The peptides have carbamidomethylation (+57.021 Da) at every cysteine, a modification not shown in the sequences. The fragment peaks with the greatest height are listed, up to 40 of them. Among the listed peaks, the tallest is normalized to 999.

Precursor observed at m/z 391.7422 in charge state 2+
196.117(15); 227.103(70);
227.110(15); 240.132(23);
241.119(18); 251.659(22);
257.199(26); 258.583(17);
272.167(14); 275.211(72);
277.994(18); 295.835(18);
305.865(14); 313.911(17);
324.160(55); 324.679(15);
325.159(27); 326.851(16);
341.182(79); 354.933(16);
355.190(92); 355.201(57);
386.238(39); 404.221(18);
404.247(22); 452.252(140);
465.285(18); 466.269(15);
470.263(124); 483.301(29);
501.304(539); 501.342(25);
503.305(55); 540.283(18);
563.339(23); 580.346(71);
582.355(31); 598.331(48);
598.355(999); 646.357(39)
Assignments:
internal PE 227.103
y2-H2O 257.199
y2 275.211
y3-H2O 386.238
y3 404.247
internal PPEK 452.252
y4-H2O 483.301
y4 501.304
y5-H2O 580.346
y5 598.355
Rank 1: ALPPEKK 95%
Mods: none
Theoretical neutral mass: 781.4698 Da
Precursor error: +0.1 ppm
Bonds covered: 4 of 6
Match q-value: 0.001
Order not fixed by the main ion series: A1-L2

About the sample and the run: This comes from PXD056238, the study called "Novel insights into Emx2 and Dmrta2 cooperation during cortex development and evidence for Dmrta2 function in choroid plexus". The sample comes from Mus musculus. Peptides were produced with trypsin as the protease. The experiment used timsTOF Pro as its mass spectrometer.